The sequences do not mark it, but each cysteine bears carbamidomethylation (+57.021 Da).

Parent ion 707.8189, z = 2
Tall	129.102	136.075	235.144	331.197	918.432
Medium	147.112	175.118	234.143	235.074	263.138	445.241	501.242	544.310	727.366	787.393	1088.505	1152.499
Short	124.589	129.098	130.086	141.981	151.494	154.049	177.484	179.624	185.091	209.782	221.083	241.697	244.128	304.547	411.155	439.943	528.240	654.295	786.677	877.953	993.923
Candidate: VYSM(+15.99)MNEVNPSK
ID confidence: 98%
Alternative assignments: none close
Modified residues: oxidation on M4
Molecular formula: C59H95N15O21S2
Calculated monoisotopic mass: 1413.6268 Da
Mass error: -2.5 ppm
Cleavages seen: 8 of 11
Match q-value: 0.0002
Source protein: 3-methyl-2-oxobutanoate dehydrogenase (2-methylpropanoyl-transferring) (Fjoh_4512, A5FBA2)
Measured neutral mass: 1413.623 Da
Fragment matches: 129.102 y1-H2O, 130.086 y1-NH3, 136.075 Y immonium, 147.112 y1, 185.091 internal-PS, 234.143 y2, 235.074 internal-SM(+15.99), 235.144 a2, 263.138 b2, 331.197 y3, 445.241 y4, 544.310 y5, 787.393 y7, 918.432 y8, 1088.505 y10-CH4SO, 1152.499 y10

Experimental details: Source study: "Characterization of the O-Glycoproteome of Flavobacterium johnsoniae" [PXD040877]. The sample material stems from Flavobacterium johnsoniae UW101. Sample conditions: strain: UW101; extract: SDS-PAGE gel bands, trypsin digest. Protease for the digest: trypsin. MS instrument: Orbitrap Fusion Lumos.